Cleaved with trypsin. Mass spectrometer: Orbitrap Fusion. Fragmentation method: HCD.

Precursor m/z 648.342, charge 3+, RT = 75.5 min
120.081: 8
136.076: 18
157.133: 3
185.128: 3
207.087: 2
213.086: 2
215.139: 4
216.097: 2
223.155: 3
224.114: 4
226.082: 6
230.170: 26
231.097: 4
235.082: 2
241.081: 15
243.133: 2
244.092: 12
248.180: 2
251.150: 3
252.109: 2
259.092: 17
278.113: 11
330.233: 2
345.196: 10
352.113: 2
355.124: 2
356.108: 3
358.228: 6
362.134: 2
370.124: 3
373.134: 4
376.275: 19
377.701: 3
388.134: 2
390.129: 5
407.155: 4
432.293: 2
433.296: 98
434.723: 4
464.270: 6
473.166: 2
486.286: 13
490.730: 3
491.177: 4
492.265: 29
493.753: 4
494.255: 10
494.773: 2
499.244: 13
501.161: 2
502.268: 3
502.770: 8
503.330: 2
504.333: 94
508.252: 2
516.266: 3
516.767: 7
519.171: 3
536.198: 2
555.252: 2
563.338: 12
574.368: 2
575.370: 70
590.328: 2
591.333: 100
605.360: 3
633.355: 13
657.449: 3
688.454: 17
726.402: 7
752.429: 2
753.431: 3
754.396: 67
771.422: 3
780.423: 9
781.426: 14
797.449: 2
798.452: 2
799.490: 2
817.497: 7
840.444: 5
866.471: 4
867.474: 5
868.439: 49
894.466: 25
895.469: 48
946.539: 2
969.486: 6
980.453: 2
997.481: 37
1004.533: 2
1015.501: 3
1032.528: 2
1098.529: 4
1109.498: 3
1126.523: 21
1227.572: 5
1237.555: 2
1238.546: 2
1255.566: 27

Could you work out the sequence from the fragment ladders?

For the precursor at m/z 648.342 in charge state 3+, the neutral mass is 1942.004 Da.

We read the y series from the C-terminus, starting from water plus a proton (19.018):
y1 376.275: +357.257 = K(+229.16)
y2 433.296: +57.021 = G
y3 504.333: +71.037 = A
y4 575.370: +71.037 = A
y5 688.454: +113.084 = L/I
y6 817.497: +129.043 = E
y7 946.539: +129.042 = E
From the final y ion to the full peptide (MH+): 996.47 = a stretch that the mass alone does not identify

b ladder as read from the N-terminus, with a proton (1.007) as the base:
b1 345.196: +344.189 = D with the terminal +229.16
b2 492.265: +147.069 = F
b3 591.333: +99.068 = V
b4 754.396: +163.063 = Y
b5 868.439: +114.043 = N
b6 997.481: +129.042 = E
b7 1126.523: +129.042 = E
b8 1255.566: +129.043 = E

The peptide comes out as [TMT6plex]-DFVYNEEELAAGK[TMT6plex], calculated mass 1942.009 Da. The steps do not tell L from I, so the letters chosen there are not shown by the ladders.

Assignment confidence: 99%
Fragment matches: 376.275 -> y1, 433.296 -> y2, 504.333 -> y3, 575.370 -> y4, 688.454 -> y5, 817.497 -> y6, 946.539 -> y7, 345.196 -> b1, 492.265 -> b2, 591.333 -> b3, 754.396 -> b4, 868.439 -> b5, 997.481 -> b6, 1126.523 -> b7, 1255.566 -> b8, 799.490 -> y6-H2O, 980.453 -> b6-NH3, 1109.498 -> b7-NH3, 1237.555 -> b8-H2O, 1238.546 -> b8-NH3, 464.270 -> a2, 563.338 -> a3, 726.402 -> a4, 840.444 -> a5, 969.486 -> a6, 1098.529 -> a7, 1227.572 -> a8, 157.133 -> int(LA-CO), 185.128 -> int(LA), 215.139 -> int(EL-CO), 216.097 -> int(NE-CO), 226.082 -> int(NE-H2O), 231.097 -> int(EE-CO), 241.081 -> int(EE-H2O), 243.133 -> int(EL), 244.092 -> int(NE), 259.092 -> int(EE), 278.113 -> int(YN), 355.124 -> int(NEE-H2O), 370.124 -> int(EEE-H2O), 373.134 -> int(NEE), 388.134 -> int(EEE), 407.155 -> int(YNE), 536.198 -> int(YNEE), 120.081 -> imm F, 136.076 -> imm Y, 230.170 -> tag ion